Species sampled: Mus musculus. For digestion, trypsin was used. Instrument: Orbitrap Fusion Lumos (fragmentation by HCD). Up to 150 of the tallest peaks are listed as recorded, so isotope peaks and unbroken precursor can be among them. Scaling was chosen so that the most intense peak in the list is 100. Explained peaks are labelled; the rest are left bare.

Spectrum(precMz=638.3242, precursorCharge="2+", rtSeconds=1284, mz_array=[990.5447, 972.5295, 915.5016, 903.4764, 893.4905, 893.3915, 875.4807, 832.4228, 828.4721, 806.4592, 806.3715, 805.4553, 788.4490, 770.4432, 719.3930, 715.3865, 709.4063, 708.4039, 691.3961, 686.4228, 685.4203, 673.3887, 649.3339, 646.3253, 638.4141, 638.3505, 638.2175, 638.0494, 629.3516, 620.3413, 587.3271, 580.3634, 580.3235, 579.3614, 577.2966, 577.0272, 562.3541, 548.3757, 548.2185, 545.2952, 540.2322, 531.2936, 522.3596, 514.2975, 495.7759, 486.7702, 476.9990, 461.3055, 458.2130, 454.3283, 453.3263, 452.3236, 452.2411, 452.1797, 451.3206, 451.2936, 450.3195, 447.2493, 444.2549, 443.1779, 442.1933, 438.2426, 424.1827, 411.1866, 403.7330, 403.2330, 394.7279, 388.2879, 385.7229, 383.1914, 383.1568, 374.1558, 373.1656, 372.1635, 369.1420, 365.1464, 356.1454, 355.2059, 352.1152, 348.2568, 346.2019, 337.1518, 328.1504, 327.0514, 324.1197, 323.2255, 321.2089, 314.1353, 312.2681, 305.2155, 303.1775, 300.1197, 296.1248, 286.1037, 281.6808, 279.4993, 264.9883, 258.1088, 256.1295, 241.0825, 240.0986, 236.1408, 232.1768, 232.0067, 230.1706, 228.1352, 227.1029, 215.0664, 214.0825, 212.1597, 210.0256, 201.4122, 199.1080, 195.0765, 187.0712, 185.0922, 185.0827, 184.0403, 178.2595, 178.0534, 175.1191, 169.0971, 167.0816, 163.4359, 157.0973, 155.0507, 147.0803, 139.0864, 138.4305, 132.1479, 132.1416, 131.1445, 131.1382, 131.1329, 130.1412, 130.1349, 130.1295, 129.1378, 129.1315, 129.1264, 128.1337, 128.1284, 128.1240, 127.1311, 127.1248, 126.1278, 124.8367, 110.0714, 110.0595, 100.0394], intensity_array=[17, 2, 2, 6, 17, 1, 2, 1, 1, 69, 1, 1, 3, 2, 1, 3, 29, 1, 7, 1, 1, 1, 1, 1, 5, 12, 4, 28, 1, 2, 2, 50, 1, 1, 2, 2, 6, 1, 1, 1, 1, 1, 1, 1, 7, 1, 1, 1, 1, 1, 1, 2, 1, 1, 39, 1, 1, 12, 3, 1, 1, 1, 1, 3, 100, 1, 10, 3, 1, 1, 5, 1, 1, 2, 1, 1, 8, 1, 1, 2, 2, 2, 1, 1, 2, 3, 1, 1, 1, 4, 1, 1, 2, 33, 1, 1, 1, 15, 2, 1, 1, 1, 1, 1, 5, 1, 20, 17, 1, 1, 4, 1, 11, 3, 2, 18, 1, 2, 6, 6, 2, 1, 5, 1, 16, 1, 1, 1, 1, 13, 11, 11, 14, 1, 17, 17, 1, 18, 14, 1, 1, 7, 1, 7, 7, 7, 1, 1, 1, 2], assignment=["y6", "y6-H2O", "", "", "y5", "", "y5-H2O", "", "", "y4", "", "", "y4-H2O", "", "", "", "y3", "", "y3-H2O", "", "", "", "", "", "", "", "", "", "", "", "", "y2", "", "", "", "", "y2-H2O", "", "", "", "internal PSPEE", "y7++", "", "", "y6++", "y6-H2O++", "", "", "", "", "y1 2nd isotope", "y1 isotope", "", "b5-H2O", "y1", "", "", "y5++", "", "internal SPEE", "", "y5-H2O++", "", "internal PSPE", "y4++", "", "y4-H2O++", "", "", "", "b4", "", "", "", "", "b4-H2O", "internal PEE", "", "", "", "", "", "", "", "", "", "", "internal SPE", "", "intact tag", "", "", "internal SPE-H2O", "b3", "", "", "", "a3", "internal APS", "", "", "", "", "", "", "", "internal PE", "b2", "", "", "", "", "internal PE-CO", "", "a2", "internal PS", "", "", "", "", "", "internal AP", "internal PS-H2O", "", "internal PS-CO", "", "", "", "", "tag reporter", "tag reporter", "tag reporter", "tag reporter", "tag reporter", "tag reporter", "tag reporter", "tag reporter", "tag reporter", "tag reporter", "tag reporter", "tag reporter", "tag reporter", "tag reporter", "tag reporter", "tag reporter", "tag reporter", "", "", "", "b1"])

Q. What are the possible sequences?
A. [+42.0106]-GDAPSPEEK[+304.2071]
P(correct): 0.99

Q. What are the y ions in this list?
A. y1, y2, y3, y4, y5, y6 and y7.

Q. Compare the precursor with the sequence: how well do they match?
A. Error in ppm: +1.8 (calculated m/z 638.3230).

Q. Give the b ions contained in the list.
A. b1, b2, b3 and b4.